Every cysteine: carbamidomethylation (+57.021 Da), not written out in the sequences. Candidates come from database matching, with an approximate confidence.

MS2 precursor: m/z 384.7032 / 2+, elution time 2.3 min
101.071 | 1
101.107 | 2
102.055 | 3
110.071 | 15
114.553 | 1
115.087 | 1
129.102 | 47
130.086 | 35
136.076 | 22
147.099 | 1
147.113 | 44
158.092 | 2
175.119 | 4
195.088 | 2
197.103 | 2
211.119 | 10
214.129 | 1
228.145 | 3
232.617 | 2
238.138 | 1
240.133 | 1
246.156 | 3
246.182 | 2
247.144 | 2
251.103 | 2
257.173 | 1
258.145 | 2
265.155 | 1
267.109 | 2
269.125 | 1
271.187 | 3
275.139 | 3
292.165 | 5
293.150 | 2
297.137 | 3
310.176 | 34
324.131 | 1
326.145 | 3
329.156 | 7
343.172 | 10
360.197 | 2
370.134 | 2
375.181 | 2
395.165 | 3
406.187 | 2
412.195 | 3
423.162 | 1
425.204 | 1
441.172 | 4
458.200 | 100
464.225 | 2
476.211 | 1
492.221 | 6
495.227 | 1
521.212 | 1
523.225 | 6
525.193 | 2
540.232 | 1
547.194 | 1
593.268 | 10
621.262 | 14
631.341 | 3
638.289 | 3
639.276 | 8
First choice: HGEAQVK
Estimated probability: 99%
Modified residues: none
Molecular formula: C32H53N11O11
Precursor error: -1.0 ppm
Bonds covered: 6 of 6
Fragment matches: [(147.113, "y(1)"), (246.182, "y(2)"), (631.341, "y(6)"), (195.088, "b(2)"), (324.131, "b(3)"), (395.165, "b(4)"), (523.225, "b(5)"), (129.102, "y(1)-H2O"), (130.086, "y(1)-NH3"), (101.071, "imm(Q)"), (101.107, "imm(K)"), (102.055, "imm(E)"), (110.071, "imm(H)")]

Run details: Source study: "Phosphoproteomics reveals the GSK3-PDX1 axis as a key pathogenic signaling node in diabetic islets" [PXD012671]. Species in the dataset: Homo sapiens and Mus musculus. The sample: material: pancreatic islets. Protease for the digest: trypsin. Instrument used: Q Exactive. Fragmentation used: HCD.